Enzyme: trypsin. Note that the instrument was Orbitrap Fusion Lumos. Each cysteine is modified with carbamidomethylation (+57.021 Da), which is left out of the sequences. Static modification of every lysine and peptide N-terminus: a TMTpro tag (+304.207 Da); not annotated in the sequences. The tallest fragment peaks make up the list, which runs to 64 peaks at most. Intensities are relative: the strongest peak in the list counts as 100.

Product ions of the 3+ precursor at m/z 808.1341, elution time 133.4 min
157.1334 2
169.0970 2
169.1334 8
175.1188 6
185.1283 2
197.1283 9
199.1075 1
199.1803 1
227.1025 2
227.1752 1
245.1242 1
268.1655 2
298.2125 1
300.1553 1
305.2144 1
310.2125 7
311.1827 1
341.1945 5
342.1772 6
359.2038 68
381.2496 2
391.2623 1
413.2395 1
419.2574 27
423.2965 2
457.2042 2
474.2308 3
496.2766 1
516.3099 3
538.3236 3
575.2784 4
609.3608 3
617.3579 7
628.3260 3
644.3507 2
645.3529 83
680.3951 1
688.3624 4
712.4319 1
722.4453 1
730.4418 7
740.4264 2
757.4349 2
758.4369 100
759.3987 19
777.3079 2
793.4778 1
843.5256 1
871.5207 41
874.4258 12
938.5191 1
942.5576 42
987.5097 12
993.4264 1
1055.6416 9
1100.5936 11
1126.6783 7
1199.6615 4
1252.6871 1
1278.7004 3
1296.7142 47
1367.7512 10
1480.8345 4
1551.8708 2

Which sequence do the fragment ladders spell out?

The 3+ precursor ion, m/z 808.1341, has neutral mass 2421.380 Da.

y-ion ladder, read starting at the C-terminus, from H2O plus a proton (19.018):
y1 175.1188: +156.1010 = R
y3 359.2038: +184.0850 = a gap that could be P + S
y4 474.2308: +115.0270 = D
y5 575.2784: +101.0476 = T
y6 688.3624: +113.0840 = L/I
y7 759.3987: +71.0363 = A
y8 874.4258: +115.0271 = D
y9 987.5097: +113.0839 = L/I
y10 1100.5936: +113.0839 = L/I
y11 1199.6615: +99.0679 = V
y12 1296.7142: +97.0527 = P
y13 1367.7512: +71.0370 = A
y14 1480.8345: +113.0833 = L/I
y15 1551.8708: +71.0363 = A
Delta mass, final y ion to intact peptide (MH+): 870.52 = an unresolved gap

b series | from N-terminus | start H+ (1.007):
b1 419.2574: +418.2501 = N with the terminal +304.21
b2 516.3099: +97.0525 = P
b3 645.3529: +129.0430 = E
b4 758.4369: +113.0840 = L/I
b5 871.5207: +113.0838 = L/I
b6 942.5576: +71.0369 = A
b7 1055.6416: +113.0840 = L/I
b8 1126.6783: +71.0367 = A

These steps get as far as NPELLALAPVLLDALTD<184.0850>R, leaving the gaps open. Leu and Ile weigh the same, so both are written L.

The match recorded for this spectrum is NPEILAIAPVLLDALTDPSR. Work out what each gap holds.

184.0850 = PS (calculated 184.085)
Calculated mass 2421.380 Da; observed 2421.380 Da.

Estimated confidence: very strong
Ion assignments:
157.13,internal LA-CO
169.10,internal AP
169.13,internal PV-CO
175.12,y_1
185.13,internal LA
197.13,internal PV
199.11,internal PE-CO
199.18,internal IL-CO
227.10,internal PE
227.18,internal IL
245.12,y_2-NH3
268.17,internal APV
298.21,internal ILA
300.16,internal LDA
305.21,cleaved tag
310.21,internal PVL
341.19,y_3-H2O
342.18,y_3-NH3
359.20,y_3
381.25,internal IAPV
391.26,a_1
413.24,internal LLDA
419.26,b_1
423.30,internal PVLL
457.20,y_4-NH3
474.23,y_4
516.31,b_2
538.32,internal PVLLD
575.28,y_5
609.36,internal PVLLDA
617.36,a_3
628.33,b_3-NH3
645.35,b_3
688.36,y_6
730.44,a_4
740.43,b_4-H2O
758.44,b_4
759.40,y_7
843.53,a_5
871.52,b_5
874.43,y_8
942.56,b_6
987.51,y_9
1055.64,b_7
1100.59,y_10
1126.68,b_8
1199.66,y_11
1278.70,y_12-H2O
1296.71,y_12
1367.75,y_13
1480.83,y_14
1551.87,y_15